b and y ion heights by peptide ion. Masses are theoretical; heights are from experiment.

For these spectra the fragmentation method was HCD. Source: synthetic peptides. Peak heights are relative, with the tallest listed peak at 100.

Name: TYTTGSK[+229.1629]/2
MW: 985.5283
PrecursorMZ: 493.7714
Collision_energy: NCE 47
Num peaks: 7
265.1183 25 b2
366.1660 3 b3
376.2757 54 y1
463.3078 48 y2
520.3292 100 y3
621.3769 39 y4
722.4246 22 y5

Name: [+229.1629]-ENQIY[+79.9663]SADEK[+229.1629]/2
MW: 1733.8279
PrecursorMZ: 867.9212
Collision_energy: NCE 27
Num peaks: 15
359.2128 26 b1
376.2757 37 y1
473.2557 18 b2
505.3183 100 y2
601.3143 21 b3
620.3453 10 y3
691.3824 6 y4
714.3984 22 b4
778.4144 13 y5
957.4280 6 b5
1021.4441 15 y6
1134.5282 11 y7
1230.5242 58 b8
1359.5667 15 b9
1376.6296 9 y9

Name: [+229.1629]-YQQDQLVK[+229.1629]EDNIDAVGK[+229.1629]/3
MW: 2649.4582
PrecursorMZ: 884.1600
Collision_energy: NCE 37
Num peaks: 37
376.2757 30 y1
393.2336 52 b1
433.2972 86 y2
521.2921 37 b2
532.3656 31 y3
603.4027 100 y4
649.3507 18 b3
718.4297 44 y5
731.4269 24 b8++
764.3776 78 b4
773.9457 18 y10++
795.9482 16 b9++
823.4799 11 y11++
831.5137 13 y6
853.4617 68 b10++
880.0219 6 y12++
892.4362 35 b5
910.4832 29 b11++
944.0512 19 y13++
945.5566 34 y7
967.0252 8 b12++
1001.5647 7 y14++
1005.5203 29 b6
1024.5387 50 b13++
1060.0573 14 b14++
1060.5836 24 y8
1065.5940 5 y15++
1104.5887 23 b7
1109.5914 7 b15++
1129.6233 5 y16++
1138.1022 2 b16++
1189.6262 12 y9
1461.8466 1 b8
1546.8840 5 y10
1645.9525 2 y11
1705.9161 1 b10
1819.9591 1 b11

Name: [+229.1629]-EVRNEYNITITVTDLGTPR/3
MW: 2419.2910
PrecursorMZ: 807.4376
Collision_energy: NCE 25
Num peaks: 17
543.3250 70 y5
567.7907 20 b7++
624.3327 30 b8++
658.3519 10 y6
674.8566 40 b9++
731.3986 40 b10++
759.3995 30 y7
781.9224 40 b11++
782.4225 30 y14++
831.4567 20 b12++
858.4680 20 y8
881.9805 10 b13++
939.4940 100 b14++
959.5156 50 y9
1024.5468 10 b16++
1072.5997 20 y10
1173.6473 20 y11